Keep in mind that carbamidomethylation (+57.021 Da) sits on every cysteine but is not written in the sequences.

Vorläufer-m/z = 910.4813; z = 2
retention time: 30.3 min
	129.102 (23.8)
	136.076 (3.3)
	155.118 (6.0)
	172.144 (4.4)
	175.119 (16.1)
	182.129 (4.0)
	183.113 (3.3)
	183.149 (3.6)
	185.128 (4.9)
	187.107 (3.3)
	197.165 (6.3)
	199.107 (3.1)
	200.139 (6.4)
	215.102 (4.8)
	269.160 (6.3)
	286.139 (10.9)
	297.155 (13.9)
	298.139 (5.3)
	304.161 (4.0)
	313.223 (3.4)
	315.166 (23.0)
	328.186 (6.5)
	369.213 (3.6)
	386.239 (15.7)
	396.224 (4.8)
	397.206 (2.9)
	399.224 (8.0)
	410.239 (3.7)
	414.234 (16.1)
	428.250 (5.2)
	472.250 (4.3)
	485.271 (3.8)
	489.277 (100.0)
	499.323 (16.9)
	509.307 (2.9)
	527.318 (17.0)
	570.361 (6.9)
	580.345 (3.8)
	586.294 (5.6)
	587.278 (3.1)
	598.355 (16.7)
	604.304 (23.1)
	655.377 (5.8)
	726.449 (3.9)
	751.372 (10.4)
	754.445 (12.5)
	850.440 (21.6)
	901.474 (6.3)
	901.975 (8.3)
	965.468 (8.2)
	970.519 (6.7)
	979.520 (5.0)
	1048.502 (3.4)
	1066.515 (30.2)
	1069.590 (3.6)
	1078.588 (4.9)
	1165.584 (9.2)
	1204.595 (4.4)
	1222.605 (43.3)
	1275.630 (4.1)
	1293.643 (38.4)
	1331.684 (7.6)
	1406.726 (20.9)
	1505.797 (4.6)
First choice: KADVLAGVTDVFN[+0.9840]GKER
Assignment confidence: high
Other possibilities: -
PTMs: deamidation on N13; Calculated mass: 1818.9476 Da; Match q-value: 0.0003; Source protein: Peptidyl-prolyl cis-trans isomerase (fkpA, B6EPR0); Precursor neutral mass: 1818.948 Da; Order not shown by the fragments: K1-A2, G14-K15
Peaks accounted for: a2 172.144, y1 175.119, b2-18 182.129, b2-17 183.113, internal-LA 185.128, internal-DV-28 187.107, b2 200.139, internal-DV 215.102, internal-ADV 286.139, b3-18 297.155, b3-17 298.139, y2 304.161, b3 315.166, internal-DVL 328.186, b8-17^2 369.213, a4 386.239, b4-18 396.224, b4-17 397.206, internal-ADVL 399.224, b4 414.234, b9^2 428.250, y4-17 472.250, y4 489.277, a5 499.323, b5-18 509.307, b5 527.318, a6 570.361, b6-18 580.345, y5-18 586.294, y5-17 587.278, b6 598.355, y5 604.304, b7 655.377, a8 726.449, y6 751.372, b8 754.445, y7 850.440, p-18^2 901.474, p-17^2 901.975, y8 965.468, b10 970.519, y9-18 1048.502, y9 1066.515, b11 1069.590, y10 1165.584, y11-18 1204.595, y11 1222.605, y12-18 1275.630, y12 1293.643, b13 1331.684, y13 1406.726, y14 1505.797

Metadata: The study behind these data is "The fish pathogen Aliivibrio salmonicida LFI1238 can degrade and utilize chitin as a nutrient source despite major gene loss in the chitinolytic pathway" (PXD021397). Sample source (organism): Aliivibrio salmonicida LFI1238. Protein cleavage by trypsin. Instrument used: Q Exactive. Fragmentation used: HCD.